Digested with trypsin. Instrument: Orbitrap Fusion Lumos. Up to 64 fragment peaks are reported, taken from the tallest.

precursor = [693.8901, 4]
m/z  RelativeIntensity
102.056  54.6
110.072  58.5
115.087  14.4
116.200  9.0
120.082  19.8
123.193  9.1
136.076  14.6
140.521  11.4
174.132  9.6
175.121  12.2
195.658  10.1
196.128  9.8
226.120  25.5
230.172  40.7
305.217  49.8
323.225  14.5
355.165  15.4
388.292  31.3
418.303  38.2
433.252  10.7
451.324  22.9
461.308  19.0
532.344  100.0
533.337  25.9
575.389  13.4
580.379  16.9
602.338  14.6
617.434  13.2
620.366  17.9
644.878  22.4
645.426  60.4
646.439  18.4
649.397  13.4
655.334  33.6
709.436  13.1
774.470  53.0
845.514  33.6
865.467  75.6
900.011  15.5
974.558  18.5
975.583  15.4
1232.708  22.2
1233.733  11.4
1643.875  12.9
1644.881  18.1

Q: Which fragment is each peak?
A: 175.121 is y1 +R, 655.334 is y6, 865.467 is y8 +PI, 649.397 is y9(2+) +K[TMTpro], 433.252 is y9(3+), 900.011 is y13(2+), 418.303 is b1 +[TMTpro]-I, 532.344 is b2 +N, 645.426 is b3 +L, 774.470 is b4 +E, 845.514 is b5 +A, 974.558 is b6 +E, 617.434 is a3, 226.120 is internal PQ, 355.165 is internal EPQ, 580.379 is internal FK[TMTpro], 102.056 is imm E, 110.072 is imm H, 120.082 is imm F, 305.217 is cleaved tag

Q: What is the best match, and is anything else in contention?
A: [TMTpro]-INLEAEPQEFK[TMTpro]PIGTAHNR, confident, 99%

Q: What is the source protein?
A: PDZ and LIM domain protein 3 (Pdlim3, O70209), residues 103 to 121.

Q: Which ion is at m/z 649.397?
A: m/z: 649.397 | Ion: y9(2+) | Description: the last 9 residues (KPIGTAHNR), charge 2+

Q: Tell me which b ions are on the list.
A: b1, b2, b3, b4, b5 and b6.